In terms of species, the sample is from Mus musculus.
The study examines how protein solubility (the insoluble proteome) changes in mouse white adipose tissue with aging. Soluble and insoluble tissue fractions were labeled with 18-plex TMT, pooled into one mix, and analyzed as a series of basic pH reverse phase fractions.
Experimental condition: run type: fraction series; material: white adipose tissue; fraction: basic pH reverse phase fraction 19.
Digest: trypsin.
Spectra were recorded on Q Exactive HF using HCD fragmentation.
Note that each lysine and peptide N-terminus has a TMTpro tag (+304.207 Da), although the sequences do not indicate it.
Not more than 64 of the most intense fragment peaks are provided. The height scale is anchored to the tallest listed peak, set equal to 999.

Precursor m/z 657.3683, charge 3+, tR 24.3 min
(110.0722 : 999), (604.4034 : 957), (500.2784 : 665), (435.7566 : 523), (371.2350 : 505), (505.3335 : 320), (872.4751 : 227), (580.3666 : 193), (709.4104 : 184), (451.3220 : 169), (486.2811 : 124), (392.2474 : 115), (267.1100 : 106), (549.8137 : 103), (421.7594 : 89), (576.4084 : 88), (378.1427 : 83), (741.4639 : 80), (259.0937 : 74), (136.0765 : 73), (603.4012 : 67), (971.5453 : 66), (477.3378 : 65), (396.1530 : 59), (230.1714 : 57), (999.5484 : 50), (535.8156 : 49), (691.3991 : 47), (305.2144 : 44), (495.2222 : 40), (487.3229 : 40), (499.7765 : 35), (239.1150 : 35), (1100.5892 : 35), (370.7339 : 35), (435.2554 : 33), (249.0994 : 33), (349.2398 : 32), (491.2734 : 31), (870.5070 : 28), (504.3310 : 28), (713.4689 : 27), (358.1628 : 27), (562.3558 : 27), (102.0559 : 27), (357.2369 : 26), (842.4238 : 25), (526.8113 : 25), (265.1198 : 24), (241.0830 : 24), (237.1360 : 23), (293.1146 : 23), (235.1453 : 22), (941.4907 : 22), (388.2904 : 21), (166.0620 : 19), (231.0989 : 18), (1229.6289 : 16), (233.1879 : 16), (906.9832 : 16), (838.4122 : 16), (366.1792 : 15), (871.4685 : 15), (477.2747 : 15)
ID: SIVHEEVYEEK
Posterior probability: 99%
Could also be: none in contention
PTMs: only the fixed ones; Formula: C76[13C]14H142N16[15N]4O28; Calculated monoisotopic mass: 1969.0654 Da; Precursor mass error: +9.0 ppm; Explained intensity: 89%; Bond coverage: 10 of 10; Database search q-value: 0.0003; Taxon: Mus musculus
Fragment ions:
(110.0722 : 999) <imm. H>, (604.4034 : 957) <b3+>, (500.2784 : 665) <b6++>, (435.7566 : 523) <b5++>, (371.2350 : 505) <b4++>, (505.3335 : 320) <b2+>, (872.4751 : 227) <y4+>, (580.3666 : 193) <y2+>, (709.4104 : 184) <y3+>, (451.3220 : 169) <y1+>, (486.2811 : 124) <?>, (392.2474 : 115) <b1+>, (267.1100 : 106) <internal-HE>, (549.8137 : 103) <b7++>, (421.7594 : 89) <?>, (576.4084 : 88) <a3+>, (378.1427 : 83) <internal-HEE-H2O>, (741.4639 : 80) <b4+>, (259.0937 : 74) <internal-EE>, (136.0765 : 73) <imm. Y>, (603.4012 : 67) <?>, (971.5453 : 66) <y5+>, (477.3378 : 65) <a2+>, (396.1530 : 59) <internal-HEE>, (230.1714 : 57) <?>, (999.5484 : 50) <b6+>, (535.8156 : 49) <?>, (691.3991 : 47) <y3-H2O+>, (305.2144 : 44) <tag ion>, (495.2222 : 40) <internal-VHEE>, (487.3229 : 40) <b2-H2O+>, (499.7765 : 35) <?>, (239.1150 : 35) <internal-HE-CO>, (1100.5892 : 35) <y6+>, (370.7339 : 35) <?>, (435.2554 : 33) <?>, (249.0994 : 33) <internal-HE-H2O>, (349.2398 : 32) <?>, (491.2734 : 31) <b6-H2O++>, (870.5070 : 28) <b5+>, (504.3310 : 28) <?>, (713.4689 : 27) <a4+>, (358.1628 : 27) <internal-EEV>, (562.3558 : 27) <y2-H2O+>, (102.0559 : 27) <imm. E>, (357.2369 : 26) <?>, (842.4238 : 25) <?>, (526.8113 : 25) <?>, (265.1198 : 24) <internal-YE-CO>, (241.0830 : 24) <internal-EE-H2O>, (237.1360 : 23) <internal-VH>, (293.1146 : 23) <internal-YE>, (235.1453 : 22) <?>, (941.4907 : 22) <?>, (388.2904 : 21) <?>, (166.0620 : 19) <?>, (231.0989 : 18) <internal-EE-CO>, (1229.6289 : 16) <y7+>, (233.1879 : 16) <?>, (906.9832 : 16) <?>, (838.4122 : 16) <?>, (366.1792 : 15) <internal-VHE>, (871.4685 : 15) <?>, (477.2747 : 15) <y5-H2O++>